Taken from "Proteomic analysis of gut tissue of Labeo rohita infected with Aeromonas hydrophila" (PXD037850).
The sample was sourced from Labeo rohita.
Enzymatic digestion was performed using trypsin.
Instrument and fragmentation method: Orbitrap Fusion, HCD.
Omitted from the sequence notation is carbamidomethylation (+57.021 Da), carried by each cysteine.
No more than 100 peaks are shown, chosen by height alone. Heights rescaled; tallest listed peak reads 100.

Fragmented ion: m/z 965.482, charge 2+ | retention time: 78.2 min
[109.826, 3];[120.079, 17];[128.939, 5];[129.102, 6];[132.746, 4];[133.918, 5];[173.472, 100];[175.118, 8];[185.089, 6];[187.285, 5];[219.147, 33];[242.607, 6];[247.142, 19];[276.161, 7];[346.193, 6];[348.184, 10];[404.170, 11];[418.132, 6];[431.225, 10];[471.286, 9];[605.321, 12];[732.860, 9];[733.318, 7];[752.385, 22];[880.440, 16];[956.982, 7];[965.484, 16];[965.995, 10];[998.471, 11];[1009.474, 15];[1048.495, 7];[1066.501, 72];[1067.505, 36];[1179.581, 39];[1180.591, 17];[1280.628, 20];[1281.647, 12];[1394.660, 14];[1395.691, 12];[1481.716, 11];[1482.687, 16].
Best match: FVTTSNTLGEQFSELTR (99%)
Chemical formula: C84H132N22O30
Matched intensity: 60%
Cleavages seen: 12 of 16
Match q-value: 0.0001
Protein match: Inter-alpha-trypsin inhibitor heavy chain H2 (ROHU_013039, A0A498L9R8)
Protein positions: 203-219
Measured neutral mass: 1928.949 Da
Residues the ladder does not order: F1-V2, S5-N6, S13-L15
Assigned peaks:
120.079,imm F
175.118,y1
219.147,a2
247.142,b2
276.161,y2
348.184,b3
431.225,b4-H2O
605.321,y5
732.860,y13-NH3²⁺
752.385,y6
880.440,y7
1009.474,y8
1048.495,y9-H2O
1066.501,y9
1067.505,y9 isotope
1179.581,y10
1180.591,y10 isotope
1280.628,y11
1394.660,b13-H2O
1481.716,y13